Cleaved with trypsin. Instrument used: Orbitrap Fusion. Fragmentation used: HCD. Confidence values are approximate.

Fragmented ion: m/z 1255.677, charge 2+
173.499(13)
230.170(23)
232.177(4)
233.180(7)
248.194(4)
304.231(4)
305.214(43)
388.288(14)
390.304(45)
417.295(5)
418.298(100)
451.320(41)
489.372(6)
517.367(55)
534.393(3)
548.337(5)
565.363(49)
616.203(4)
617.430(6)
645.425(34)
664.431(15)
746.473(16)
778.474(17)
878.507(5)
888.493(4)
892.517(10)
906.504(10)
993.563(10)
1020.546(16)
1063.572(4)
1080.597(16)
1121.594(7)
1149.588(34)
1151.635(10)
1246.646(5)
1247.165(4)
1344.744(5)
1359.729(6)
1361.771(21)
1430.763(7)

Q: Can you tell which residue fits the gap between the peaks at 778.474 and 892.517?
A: The gap comes to 114.043. The residue that fits is asparagine (N), residue mass 114.043.

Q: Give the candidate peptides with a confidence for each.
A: [+304.2071]-IVQTC[+57.0215]NEPLASTNNVNK[+304.2071]
ID confidence: 99%
Not ruled out: nothing close

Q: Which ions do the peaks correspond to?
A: 305.214: tag ion, 390.304: a1, 418.298: b1, 451.320: y1, 489.372: a2, 517.367: b2, 548.337: y2-NH3, 565.363: y2, 617.430: a3, 645.425: b3, 664.431: y3, 746.473: b4, 778.474: y4, 878.507: a5, 888.493: b5-H2O, 892.517: y5, 906.504: b5, 993.563: y6, 1020.546: b6, 1063.572: y7-NH3, 1080.597: y7, 1121.594: a7, 1149.588: b7, 1151.635: y8, 1246.646: b8, 1247.165: p-NH3++, 1344.744: y10-NH3, 1359.729: b9, 1361.771: y10, 1430.763: b10